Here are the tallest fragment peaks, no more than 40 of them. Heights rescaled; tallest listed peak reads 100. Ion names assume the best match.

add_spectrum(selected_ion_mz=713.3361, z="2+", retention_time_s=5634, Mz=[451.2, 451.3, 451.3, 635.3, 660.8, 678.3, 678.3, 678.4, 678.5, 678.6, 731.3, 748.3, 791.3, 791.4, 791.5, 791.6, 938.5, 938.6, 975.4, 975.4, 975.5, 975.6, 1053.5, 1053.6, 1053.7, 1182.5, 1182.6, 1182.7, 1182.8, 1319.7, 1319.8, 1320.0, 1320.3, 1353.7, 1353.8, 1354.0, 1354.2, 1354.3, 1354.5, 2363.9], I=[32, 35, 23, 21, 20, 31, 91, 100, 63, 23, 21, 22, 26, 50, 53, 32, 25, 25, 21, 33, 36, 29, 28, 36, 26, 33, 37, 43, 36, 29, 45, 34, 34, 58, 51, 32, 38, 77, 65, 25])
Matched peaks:
451.3 → y3 +FER
678.4 → y5 +NL
791.5 → y6 +I
938.5 → y7 +F
1053.6 → y8 +D
1182.7 → y9 +E
635.3 → b5
748.3 → b6 +I
975.5 → b8 +NL
731.3 → b6-NH3
Peptide: GE[Carbamidomethyl]EDFINLFER
Certainty: 0.35
Not ruled out: [Carbamidomethyl]-GEEDFINLFER 0.25; anything else 0.40
Precursor neutral mass: 1424.658 Da

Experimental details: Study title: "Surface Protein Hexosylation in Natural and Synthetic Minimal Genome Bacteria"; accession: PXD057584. The study covers Mycoplasmoides genitalium G37 and Mycoplasma mycoides subsp. capri str. GM12. The study tests whether the surface protein hexosylation system, which uses hexoses cleaved from exogenous oligosaccharides, is conserved in minimal-genome mycoplasmas, including the synthetic minimal bacterium JCVI-Syn3A. Membrane-enriched proteins were digested and analysed by LC-MS/MS to find hexosylated peptides and sites. Conditions of this sample: strain: JCVI-Syn3A; material: membrane-enriched cell fraction; genotype: synthetic minimal genome; medium: SP4 medium with 3 mg/mL maltose; time: stationary phase; extract: trypsin/Lys-C digest, C18 cleanup. Peptides were produced with trypsin as the protease. Measured on LTQ Orbitrap Velos Pro. Expect fragment mass errors of up to 0.5 m/z.